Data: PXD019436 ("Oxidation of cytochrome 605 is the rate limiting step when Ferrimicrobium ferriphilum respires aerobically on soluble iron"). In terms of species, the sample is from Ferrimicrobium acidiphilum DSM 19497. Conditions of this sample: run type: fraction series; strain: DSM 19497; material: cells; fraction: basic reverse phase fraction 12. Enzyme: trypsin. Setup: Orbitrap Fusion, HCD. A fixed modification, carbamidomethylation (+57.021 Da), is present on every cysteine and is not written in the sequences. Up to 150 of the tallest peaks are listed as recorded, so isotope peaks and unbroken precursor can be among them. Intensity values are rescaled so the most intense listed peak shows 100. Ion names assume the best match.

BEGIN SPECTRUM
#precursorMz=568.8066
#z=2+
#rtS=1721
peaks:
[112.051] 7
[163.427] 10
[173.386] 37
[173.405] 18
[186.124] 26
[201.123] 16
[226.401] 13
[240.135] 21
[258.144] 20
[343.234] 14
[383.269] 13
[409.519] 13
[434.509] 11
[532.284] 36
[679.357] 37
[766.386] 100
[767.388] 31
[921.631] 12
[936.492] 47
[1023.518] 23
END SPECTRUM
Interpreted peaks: b2 (201.123); b3-H2O (240.135); b3 (258.144); y6 (532.284); y7 (679.357); y8 (766.386); y8 iso1 (767.388); y10 (936.492); y11 (1023.518)
Proposed sequence: LSGLSFGAAGTR - high, 99%
Mods: none; Molecular formula: C49H81N15O16; Calculated monoisotopic mass: 1135.5986 Da; Precursor error: +0.1 ppm; Share of listed intensity explained: 65%; Cleavages seen: 6 of 11; Species: Ferrimicrobium acidiphilum; Measured neutral mass: 1135.599 Da; Stretches of unproven order: G7-R12